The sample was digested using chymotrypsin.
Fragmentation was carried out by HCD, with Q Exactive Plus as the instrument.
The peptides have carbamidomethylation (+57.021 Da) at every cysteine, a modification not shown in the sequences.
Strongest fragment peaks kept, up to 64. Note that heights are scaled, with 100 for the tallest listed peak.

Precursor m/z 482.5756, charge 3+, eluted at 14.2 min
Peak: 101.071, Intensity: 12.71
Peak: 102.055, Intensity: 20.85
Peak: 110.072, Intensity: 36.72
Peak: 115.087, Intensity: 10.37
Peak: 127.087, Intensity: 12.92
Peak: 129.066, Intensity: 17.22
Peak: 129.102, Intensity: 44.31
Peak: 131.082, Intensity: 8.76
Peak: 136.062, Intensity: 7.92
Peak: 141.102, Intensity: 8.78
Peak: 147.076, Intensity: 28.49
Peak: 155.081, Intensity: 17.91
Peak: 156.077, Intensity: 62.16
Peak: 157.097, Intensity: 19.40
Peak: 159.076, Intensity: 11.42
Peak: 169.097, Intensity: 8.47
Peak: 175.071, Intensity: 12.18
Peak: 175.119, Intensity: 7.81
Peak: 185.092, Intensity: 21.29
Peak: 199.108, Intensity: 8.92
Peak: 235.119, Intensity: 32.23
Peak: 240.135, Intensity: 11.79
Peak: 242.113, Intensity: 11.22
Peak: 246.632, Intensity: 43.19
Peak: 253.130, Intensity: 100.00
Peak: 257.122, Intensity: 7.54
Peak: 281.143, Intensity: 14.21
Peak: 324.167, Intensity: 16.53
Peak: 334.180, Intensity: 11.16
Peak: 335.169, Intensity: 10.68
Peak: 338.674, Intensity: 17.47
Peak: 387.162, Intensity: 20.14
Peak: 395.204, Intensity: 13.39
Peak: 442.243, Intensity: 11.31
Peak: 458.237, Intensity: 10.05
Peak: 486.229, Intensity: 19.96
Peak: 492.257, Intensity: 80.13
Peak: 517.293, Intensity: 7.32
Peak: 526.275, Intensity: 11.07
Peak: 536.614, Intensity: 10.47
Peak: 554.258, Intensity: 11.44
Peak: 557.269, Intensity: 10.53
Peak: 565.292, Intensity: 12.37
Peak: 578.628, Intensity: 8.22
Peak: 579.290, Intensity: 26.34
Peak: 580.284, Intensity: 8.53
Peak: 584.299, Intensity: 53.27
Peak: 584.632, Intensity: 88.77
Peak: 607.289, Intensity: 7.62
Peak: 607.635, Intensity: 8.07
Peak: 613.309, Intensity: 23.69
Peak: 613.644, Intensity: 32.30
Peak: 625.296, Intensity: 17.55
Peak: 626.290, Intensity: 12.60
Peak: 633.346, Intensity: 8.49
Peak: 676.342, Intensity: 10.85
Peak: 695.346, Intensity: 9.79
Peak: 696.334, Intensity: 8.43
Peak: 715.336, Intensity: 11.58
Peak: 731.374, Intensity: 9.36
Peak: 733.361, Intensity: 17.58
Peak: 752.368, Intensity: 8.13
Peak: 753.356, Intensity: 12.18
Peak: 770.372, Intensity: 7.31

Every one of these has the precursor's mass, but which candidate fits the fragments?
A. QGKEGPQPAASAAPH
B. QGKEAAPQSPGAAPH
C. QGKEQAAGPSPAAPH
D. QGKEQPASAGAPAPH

Choose C, QGKEQAAGPSPAAPH.

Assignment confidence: near certain, 99%
Explained peaks: y2 (253.13), y5 (492.26), y1 (156.08), y5^2 (246.63), H immonium (110.07), y2-H2O (235.12), y6 (579.29), int PS (185.09), E immonium (102.06), int PS-CO (157.10), int GP (155.08), y8 (733.36), b6-NH3 (625.30), y7^2 (338.67), int AG (129.07), y3 (324.17), y6-H2O^2 (281.14), y4 (395.20), int GP-CO (127.09), a1 (101.07), b8-NH3 (753.36), int PAA (240.14), b5-NH3 (554.26), int GPS (242.11), y7 (676.34), b7-H2O (695.35), int PA-CO (141.10), int PA (169.10), b7-NH3 (696.33), b8-H2O (752.37), b8 (770.37)